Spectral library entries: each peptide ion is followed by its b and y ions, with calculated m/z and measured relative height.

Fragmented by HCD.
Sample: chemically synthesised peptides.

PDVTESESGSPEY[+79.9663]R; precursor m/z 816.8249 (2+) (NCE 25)
[
213.09 = 609 b2
312.16 = 579 b3
413.20 = 310 b4
418.15 = 140 y2
542.25 = 480 b5
629.28 = 90 b6
644.24 = 899 y4
731.28 = 140 y5
758.32 = 310 b7
788.30 = 739 y6
845.35 = 260 b8
875.33 = 999 y7
989.41 = 150 b10
1004.37 = 400 y8
1091.40 = 989 y9
1215.50 = 100 b12
1220.45 = 330 y10
1321.49 = 849 y11
]

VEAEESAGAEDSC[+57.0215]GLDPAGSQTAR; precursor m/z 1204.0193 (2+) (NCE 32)
[
175.12 = 50 y1
229.12 = 100 b2
246.16 = 40 y2
300.16 = 80 b3
347.20 = 50 y3
429.20 = 40 b4
475.26 = 40 y4
558.24 = 20 b5
562.29 = 50 y5
619.32 = 160 y6
645.27 = 20 b6
690.35 = 30 y7
716.31 = 20 b7
773.33 = 20 b8
787.41 = 999 y8
844.37 = 20 b9
902.43 = 160 y9
1015.52 = 20 y10
1072.54 = 90 y11
1232.57 = 50 y12
1319.60 = 90 y13
1434.63 = 70 y14
1563.67 = 60 y15
1634.71 = 30 y16
1691.73 = 80 y17
1762.77 = 30 y18
1849.80 = 30 y19
]

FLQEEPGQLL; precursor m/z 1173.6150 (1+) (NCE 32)
[
132.10 = 30 y1
245.19 = 30 y2
261.16 = 60 b2
373.24 = 30 y3
389.22 = 120 b3
430.27 = 20 y4
518.26 = 100 b4
527.32 = 999 y5
647.30 = 90 b5
656.36 = 40 y6
801.38 = 30 b7
913.46 = 10 y8
929.44 = 60 b8
1042.52 = 30 b9
]

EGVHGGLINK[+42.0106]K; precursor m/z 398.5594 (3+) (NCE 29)
[
147.11 = 120 y1
187.07 = 10 b2
216.13 = 30 y3(2+)
272.68 = 70 y4(2+)
317.22 = 350 y2
431.26 = 999 y3
454.77 = 70 y8(2+)
537.24 = 40 b6
544.35 = 300 y4
650.33 = 70 b7
771.47 = 50 y7
]